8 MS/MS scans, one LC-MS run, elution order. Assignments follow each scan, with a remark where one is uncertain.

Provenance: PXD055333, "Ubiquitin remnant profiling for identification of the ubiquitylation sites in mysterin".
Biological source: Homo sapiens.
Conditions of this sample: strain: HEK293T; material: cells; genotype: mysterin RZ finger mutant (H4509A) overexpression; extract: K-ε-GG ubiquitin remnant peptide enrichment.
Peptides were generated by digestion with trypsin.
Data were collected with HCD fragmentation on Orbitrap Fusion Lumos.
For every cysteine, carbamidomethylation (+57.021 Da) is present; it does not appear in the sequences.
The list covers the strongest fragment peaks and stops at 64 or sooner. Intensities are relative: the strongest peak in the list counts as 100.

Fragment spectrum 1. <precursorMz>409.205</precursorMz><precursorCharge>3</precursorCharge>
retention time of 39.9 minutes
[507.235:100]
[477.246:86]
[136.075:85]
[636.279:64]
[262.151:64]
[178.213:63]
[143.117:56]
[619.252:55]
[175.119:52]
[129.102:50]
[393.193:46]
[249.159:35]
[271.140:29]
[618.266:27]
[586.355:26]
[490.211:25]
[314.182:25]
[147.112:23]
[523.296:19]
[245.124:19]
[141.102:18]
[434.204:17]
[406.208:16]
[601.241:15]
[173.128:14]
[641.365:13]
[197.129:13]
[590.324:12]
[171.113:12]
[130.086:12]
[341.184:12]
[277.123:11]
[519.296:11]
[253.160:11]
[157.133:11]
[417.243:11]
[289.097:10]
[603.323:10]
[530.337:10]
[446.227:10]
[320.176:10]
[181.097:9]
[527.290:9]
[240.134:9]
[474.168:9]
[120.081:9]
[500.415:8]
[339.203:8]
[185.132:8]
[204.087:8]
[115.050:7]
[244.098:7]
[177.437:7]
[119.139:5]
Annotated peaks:
  136.075 imm. Y
  175.119 y1
  245.124 y2-NH3
  262.151 y2
  314.182 b2
  393.193 y3
  406.208 internal K(+114.04)Y
  477.246 b3
  490.211 y4-NH3
  507.235 y4
  519.296 internal K(+114.04)YI
  590.324 b4
  618.266 y5-H2O
  619.252 y5-NH3
  636.279 y5
Putative peptide: AK(+114.04)YIENMSR 0.99

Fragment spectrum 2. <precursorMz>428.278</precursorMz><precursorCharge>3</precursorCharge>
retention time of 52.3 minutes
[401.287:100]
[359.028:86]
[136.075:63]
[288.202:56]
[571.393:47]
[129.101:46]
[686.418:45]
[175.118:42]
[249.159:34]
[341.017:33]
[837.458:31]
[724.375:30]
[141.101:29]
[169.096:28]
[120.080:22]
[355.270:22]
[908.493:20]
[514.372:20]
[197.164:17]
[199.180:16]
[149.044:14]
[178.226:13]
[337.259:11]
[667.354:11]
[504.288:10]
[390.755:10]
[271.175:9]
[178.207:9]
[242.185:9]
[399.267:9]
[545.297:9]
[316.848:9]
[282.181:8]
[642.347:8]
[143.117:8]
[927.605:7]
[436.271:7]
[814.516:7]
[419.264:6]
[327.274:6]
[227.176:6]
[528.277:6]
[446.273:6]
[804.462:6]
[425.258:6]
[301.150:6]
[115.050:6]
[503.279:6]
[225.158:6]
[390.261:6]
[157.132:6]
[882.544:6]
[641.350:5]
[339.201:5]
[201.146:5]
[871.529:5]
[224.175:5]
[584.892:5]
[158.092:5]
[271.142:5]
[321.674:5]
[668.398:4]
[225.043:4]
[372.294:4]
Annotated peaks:
  158.092 y1-NH3
  175.118 y1
  201.146 y3^2
  224.175 b2-H2O
  225.158 b2-NH3
  242.185 b2
  271.175 y2-NH3
  288.202 y2
  327.274 a3
  337.259 b3-H2O
  355.270 b3
  401.287 y3
  514.372 y4
  528.277 internal IK(+114.04)DG
  571.393 y5
  686.418 y6
  882.544 b7
Putative peptide: KLIK(+114.04)DGLIIR 0.99

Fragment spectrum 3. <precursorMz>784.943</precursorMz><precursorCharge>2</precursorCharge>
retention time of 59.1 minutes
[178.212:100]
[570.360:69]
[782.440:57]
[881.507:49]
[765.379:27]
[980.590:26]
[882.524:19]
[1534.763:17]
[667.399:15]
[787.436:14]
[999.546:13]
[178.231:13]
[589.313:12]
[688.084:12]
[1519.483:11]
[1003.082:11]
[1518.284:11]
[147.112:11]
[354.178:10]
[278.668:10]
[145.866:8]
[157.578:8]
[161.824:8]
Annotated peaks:
  147.112 y1
  570.360 y5
  589.313 b4
  782.440 y7
  787.436 b6
  881.507 y8
  980.590 y9
Putative peptide: FAQK(+114.04)VVPDPNVIK 0.90

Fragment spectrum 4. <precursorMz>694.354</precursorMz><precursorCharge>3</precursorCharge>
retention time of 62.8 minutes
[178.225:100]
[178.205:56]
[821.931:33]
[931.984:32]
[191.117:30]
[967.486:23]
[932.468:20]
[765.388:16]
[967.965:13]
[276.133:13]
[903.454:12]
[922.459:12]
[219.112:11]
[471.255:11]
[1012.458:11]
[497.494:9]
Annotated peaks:
  191.117 a2
  219.112 b2
  276.133 b3
  471.255 internal EK(+114.04)V
  765.388 y11^2
  821.931 y12^2
  903.454 y13^2
  922.459 y7
  967.486 y15^2
  967.965 b15^2
Putative peptide: FAGYIEK(+114.04)VHYLEQQNK 0.85

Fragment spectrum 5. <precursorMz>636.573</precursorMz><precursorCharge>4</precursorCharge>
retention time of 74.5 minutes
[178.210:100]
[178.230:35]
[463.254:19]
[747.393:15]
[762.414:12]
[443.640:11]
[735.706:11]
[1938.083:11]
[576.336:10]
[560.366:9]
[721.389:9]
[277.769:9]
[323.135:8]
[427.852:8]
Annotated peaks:
  323.135 b3-NH3
  463.254 y5
  576.336 y6
  747.393 y12^2
  762.414 y7
Putative peptide: NPQPSHFELPTYQK(+114.04)WISAASK 0.60

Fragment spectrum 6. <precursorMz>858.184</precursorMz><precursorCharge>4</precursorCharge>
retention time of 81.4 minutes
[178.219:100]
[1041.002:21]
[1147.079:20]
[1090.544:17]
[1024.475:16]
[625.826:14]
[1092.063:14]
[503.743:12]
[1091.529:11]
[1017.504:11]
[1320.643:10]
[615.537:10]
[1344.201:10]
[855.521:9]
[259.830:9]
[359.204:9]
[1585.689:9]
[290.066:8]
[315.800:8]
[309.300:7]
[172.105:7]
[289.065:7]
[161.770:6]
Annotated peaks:
  359.204 y3
  503.743 b10-H2O^2
  625.826 b12^2
  1017.504 y29^3
  1024.475 b10
  1041.002 y18^2
  1090.544 y19^2
  1147.079 y20^2
Putative peptide: HK(+114.04)LGGGSGESILVSQLQHGLTLEFEHSDSPR 0.60

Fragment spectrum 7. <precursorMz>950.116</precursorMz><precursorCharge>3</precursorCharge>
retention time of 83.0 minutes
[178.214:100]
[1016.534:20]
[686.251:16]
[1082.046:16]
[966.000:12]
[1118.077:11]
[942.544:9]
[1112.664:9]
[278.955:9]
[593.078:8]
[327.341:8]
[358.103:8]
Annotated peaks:
  358.103 b3
  686.251 b6
  966.000 y17^2
  1016.534 y18^2
  1082.046 y19^2
Putative peptide: (-17.03)-QDMEQAMTSSEMANSLGLPALK(+114.04)DRK 0.55 / (-17.03)-QDMEQAMTSSEMANSLGLPALKDRK(+114.04) 0.05
The site of the modification is ambiguous.

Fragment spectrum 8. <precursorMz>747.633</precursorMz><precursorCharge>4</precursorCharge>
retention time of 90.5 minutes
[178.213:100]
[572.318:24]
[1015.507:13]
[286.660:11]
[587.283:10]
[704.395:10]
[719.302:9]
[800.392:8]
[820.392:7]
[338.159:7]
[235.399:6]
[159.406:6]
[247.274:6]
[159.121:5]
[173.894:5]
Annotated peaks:
  286.660 y6^2
  572.318 y6
  1015.507 y10
Putative peptide: FFQELPGSDPVFK(+114.04)AVPVPNMTPSGVGR 0.60